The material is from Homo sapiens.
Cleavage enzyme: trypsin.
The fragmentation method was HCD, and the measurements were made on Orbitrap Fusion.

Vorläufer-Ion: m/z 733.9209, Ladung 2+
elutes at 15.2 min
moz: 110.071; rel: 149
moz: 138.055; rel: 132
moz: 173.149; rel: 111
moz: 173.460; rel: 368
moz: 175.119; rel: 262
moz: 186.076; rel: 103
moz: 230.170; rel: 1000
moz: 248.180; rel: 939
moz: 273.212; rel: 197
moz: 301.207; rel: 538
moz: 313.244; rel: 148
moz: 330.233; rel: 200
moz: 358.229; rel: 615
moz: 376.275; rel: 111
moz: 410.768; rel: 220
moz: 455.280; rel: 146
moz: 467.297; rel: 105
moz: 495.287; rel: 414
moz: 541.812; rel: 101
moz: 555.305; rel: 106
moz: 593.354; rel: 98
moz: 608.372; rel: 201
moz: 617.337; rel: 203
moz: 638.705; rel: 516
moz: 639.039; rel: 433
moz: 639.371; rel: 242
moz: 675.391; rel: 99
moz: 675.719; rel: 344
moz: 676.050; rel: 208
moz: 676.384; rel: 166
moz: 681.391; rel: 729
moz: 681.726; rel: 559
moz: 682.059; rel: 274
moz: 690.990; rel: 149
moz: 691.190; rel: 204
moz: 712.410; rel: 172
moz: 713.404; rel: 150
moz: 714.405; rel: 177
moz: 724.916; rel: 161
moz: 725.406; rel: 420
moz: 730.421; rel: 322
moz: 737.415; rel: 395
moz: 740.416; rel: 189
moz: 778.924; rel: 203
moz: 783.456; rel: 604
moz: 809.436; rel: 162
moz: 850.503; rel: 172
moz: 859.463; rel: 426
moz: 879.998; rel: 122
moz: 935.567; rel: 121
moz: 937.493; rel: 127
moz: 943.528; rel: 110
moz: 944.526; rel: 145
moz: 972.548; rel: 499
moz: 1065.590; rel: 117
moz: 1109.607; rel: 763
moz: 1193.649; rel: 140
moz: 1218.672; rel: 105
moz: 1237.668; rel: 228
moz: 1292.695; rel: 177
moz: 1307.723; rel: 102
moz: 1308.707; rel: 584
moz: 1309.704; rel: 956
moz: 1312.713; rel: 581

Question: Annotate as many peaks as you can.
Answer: y1+ +R at 175.12, y6+ at 617.34, y7+ +I at 730.42, y8+ +E at 859.46, y9+ +L at 972.55, y10+ +H at 1109.61, y10++ at 555.31, b1+ +(+229.16)-Q at 358.23, b2+ +H at 495.29, b3+ +L at 608.37, b4+ +E at 737.42, b5+ +I at 850.50, b8+ +TGG at 1065.59, b9+ +Q at 1193.65, y7-H2O+ at 712.41, a1+ at 330.23, a2+ at 467.30, prec-H2O++ at 724.92, prec-NH3++ at 725.41, H immonium at 110.07, cleaved tag at 230.17

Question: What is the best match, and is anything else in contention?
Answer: (+229.16)-QHLEITGGQVR
Probability: 0.99

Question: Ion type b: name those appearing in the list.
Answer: b1, b2, b3, b4, b5, b8 and b9.

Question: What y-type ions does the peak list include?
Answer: y1, y6, y7, y8, y9 and y10.

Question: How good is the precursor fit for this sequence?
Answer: Referenced to the computed m/z of 733.9175, the error is +4.7 ppm.

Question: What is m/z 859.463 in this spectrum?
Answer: The ion at m/z 859.463 is y8+, corresponding to the last 8 residues (EITGGQVR), charge 1+.